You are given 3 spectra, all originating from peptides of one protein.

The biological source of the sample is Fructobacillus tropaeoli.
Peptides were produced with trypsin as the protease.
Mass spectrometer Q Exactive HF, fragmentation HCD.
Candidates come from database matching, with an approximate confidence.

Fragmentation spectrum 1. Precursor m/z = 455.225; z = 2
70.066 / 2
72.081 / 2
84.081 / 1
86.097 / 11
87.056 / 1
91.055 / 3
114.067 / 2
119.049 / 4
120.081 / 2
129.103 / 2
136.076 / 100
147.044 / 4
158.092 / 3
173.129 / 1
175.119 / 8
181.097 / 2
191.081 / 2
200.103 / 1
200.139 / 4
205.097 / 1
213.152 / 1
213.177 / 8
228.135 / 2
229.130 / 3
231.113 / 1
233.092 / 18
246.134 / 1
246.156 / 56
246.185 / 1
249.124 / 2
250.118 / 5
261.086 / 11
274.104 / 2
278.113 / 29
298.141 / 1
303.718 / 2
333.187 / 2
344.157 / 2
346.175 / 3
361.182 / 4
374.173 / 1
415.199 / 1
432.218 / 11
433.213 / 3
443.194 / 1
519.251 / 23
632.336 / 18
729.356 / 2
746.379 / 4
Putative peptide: YNLSADAR - very high
Fragment assignments:
70.066 / 2 ?
72.081 / 2 ?
84.081 / 1 ?
86.097 / 11 L/I immonium
87.056 / 1 N immonium
91.055 / 3 ?
114.067 / 2 ?
119.049 / 4 ?
120.081 / 2 ?
129.103 / 2 ?
136.076 / 100 Y immonium
147.044 / 4 ?
158.092 / 3 y(1)-NH3
173.129 / 1 ?
175.119 / 8 y(1)
181.097 / 2 ?
191.081 / 2 ?
200.103 / 1 ?
200.139 / 4 internal NL-CO
205.097 / 1 ?
213.152 / 1 ?
213.177 / 8 ?
228.135 / 2 internal NL
229.130 / 3 y(2)-NH3
231.113 / 1 ?
233.092 / 18 ?
246.134 / 1 ?
246.156 / 56 y(2)
246.185 / 1 ?
249.124 / 2 ?
250.118 / 5 a(2)
261.086 / 11 b(2)-NH3
274.104 / 2 internal SAD
278.113 / 29 b(2)
298.141 / 1 ?
303.718 / 2 ?
333.187 / 2 ?
344.157 / 2 y(3)-NH3
346.175 / 3 ?
361.182 / 4 y(3)
374.173 / 1 b(3)-NH3
415.199 / 1 ?
432.218 / 11 y(4)
433.213 / 3 ?
443.194 / 1 ?
519.251 / 23 y(5)
632.336 / 18 y(6)
729.356 / 2 y(7)-NH3
746.379 / 4 y(7)

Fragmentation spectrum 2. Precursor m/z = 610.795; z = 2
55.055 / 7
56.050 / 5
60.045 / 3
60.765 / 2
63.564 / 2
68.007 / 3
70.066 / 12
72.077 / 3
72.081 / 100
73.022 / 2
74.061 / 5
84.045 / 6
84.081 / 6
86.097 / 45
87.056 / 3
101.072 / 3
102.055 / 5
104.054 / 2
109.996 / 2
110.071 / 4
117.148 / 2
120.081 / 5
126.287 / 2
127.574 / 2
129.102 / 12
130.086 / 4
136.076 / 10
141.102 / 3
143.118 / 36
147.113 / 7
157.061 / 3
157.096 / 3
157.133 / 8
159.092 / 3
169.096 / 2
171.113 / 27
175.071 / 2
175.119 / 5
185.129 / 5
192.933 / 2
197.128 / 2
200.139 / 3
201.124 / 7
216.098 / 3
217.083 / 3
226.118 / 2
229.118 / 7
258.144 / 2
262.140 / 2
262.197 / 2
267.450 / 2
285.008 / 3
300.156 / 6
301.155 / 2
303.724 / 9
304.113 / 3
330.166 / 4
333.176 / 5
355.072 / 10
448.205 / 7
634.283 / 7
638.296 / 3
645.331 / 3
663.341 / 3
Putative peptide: VASSELWDADK - very high
Fragment assignments:
55.055 / 7 ?
56.050 / 5 ?
60.045 / 3 S immonium
60.765 / 2 ?
63.564 / 2 ?
68.007 / 3 ?
70.066 / 12 ?
72.077 / 3 ?
72.081 / 100 V immonium
73.022 / 2 ?
74.061 / 5 ?
84.045 / 6 E-H2O immonium
84.081 / 6 K-NH3 immonium
86.097 / 45 L/I immonium
87.056 / 3 ?
101.072 / 3 ?
102.055 / 5 E immonium
104.054 / 2 ?
109.996 / 2 ?
110.071 / 4 ?
117.148 / 2 ?
120.081 / 5 ?
126.287 / 2 ?
127.574 / 2 ?
129.102 / 12 y(1)-H2O
130.086 / 4 y(1)-NH3
136.076 / 10 ?
141.102 / 3 ?
143.118 / 36 a(2)
147.113 / 7 y(1)
157.061 / 3 internal SS-H2O
157.096 / 3 ?
157.133 / 8 ?
159.092 / 3 W immonium
169.096 / 2 ?
171.113 / 27 b(2)
175.071 / 2 internal SS
175.119 / 5 ?
185.129 / 5 ?
192.933 / 2 ?
197.128 / 2 ?
200.139 / 3 ?
201.124 / 7 ?
216.098 / 3 ?
217.083 / 3 internal SE
226.118 / 2 ?
229.118 / 7 ?
258.144 / 2 b(3)
262.140 / 2 y(2)
262.197 / 2 ?
267.450 / 2 ?
285.008 / 3 ?
300.156 / 6 ?
301.155 / 2 ?
303.724 / 9 ?
304.113 / 3 internal SSE
330.166 / 4 internal SEL
333.176 / 5 y(3)
355.072 / 10 ?
448.205 / 7 y(4)
634.283 / 7 y(5)
638.296 / 3 ?
645.331 / 3 ?
663.341 / 3 ?

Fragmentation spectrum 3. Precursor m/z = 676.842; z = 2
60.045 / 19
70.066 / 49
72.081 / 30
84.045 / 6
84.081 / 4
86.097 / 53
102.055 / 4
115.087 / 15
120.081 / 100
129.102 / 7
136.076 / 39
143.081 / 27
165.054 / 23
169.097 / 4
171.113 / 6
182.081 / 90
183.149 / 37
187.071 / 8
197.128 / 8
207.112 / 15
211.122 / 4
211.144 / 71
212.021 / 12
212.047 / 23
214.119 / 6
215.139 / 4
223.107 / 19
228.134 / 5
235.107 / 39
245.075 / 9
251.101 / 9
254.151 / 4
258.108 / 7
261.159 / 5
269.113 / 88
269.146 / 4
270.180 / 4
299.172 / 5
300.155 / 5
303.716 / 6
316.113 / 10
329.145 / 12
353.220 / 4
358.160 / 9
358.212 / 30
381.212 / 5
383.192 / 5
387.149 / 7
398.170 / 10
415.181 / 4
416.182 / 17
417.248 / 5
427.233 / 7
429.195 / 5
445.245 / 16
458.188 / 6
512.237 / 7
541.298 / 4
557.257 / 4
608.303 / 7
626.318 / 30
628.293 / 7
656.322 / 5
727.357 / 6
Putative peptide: AAADELGVPLFSY - very high
Fragment assignments:
60.045 / 19 S immonium
70.066 / 49 P immonium
72.081 / 30 V immonium
84.045 / 6 E-H2O immonium
84.081 / 4 ?
86.097 / 53 L/I immonium
102.055 / 4 E immonium
115.087 / 15 a(2)
120.081 / 100 F immonium
129.102 / 7 ?
136.076 / 39 Y immonium
143.081 / 27 b(2)
165.054 / 23 ?
169.097 / 4 ?
171.113 / 6 internal LG
182.081 / 90 y(1)
183.149 / 37 internal PL-CO
187.071 / 8 internal AD
197.128 / 8 internal VP
207.112 / 15 internal FS-CO
211.122 / 4 ?
211.144 / 71 internal PL
212.021 / 12 ?
212.047 / 23 ?
214.119 / 6 b(3)
215.139 / 4 ?
223.107 / 19 ?
228.134 / 5 ?
235.107 / 39 internal FS
245.075 / 9 internal DE
251.101 / 9 y(2)-H2O
254.151 / 4 internal GVP
258.108 / 7 internal AAD
261.159 / 5 internal LF
269.113 / 88 y(2)
269.146 / 4 ?
270.180 / 4 internal LGV
299.172 / 5 ?
300.155 / 5 internal ELG
303.716 / 6 ?
316.113 / 10 internal ADE
329.145 / 12 b(4)
353.220 / 4 ?
358.160 / 9 internal DEL
358.212 / 30 internal PLF
381.212 / 5 ?
383.192 / 5 ?
387.149 / 7 internal AADE
398.170 / 10 y(3)-H2O
415.181 / 4 internal DELG
416.182 / 17 y(3)
417.248 / 5 ?
427.233 / 7 ?
429.195 / 5 internal ADEL
445.245 / 16 internal PLFS
458.188 / 6 b(5)
512.237 / 7 ?
541.298 / 4 ?
557.257 / 4 ?
608.303 / 7 y(5)-H2O
626.318 / 30 y(5)
628.293 / 7 b(7)
656.322 / 5 ?
727.357 / 6 b(8)

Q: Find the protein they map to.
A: Enolase (eno, A0A3F3HFR4).

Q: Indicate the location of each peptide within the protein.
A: AAADELGVPLFSY (122-134), VASSELWDADK (244-254), YNLSADAR (428-435).

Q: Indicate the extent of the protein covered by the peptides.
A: Sequence coverage: 32/441 residues, 7%.